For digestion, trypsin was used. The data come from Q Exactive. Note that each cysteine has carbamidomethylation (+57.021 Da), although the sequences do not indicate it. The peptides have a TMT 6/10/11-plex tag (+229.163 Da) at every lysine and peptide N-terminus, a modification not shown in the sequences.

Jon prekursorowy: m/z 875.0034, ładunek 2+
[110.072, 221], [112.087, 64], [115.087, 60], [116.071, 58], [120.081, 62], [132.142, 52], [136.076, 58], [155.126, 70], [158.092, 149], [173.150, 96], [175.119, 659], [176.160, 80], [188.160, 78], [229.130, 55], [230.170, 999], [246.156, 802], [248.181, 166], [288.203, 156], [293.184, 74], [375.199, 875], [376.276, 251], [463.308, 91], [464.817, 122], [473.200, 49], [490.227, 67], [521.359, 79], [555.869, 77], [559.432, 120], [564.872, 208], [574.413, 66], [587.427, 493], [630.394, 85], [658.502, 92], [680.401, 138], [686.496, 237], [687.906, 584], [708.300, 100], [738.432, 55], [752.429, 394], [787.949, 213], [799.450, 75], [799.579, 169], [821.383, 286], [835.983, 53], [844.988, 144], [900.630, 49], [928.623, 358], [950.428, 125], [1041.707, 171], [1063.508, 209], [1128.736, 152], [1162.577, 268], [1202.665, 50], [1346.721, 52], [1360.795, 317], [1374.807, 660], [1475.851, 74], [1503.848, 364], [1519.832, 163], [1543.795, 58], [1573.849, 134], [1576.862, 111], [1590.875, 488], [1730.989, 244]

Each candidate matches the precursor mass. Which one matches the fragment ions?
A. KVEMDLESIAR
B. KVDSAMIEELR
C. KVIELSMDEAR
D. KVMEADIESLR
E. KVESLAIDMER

Option C.

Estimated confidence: firm
Fragment matches:
cleaved tag	230.17
y3	375.20
y2	246.16
b8	1374.81
y1	175.12
b8^2	687.91
b1	587.43
b9^2	752.43
b9	1503.85
b4	928.62
y7	821.38
y10	1162.58
b2	686.50
b10^2	787.95
y9	1063.51
b6^2	564.87
b5	1041.71
b3	799.58
b6	1128.74
y1-NH3	158.09
y8	950.43
a1	559.43
y6	708.30
a2	658.50
b7^2	630.39
b5^2	521.36
b6-H2O^2	555.87
a9	1475.85
y4	490.23
immonium R-NH3	112.09
y2-NH3	229.13
y4-NH3	473.20
a4	900.63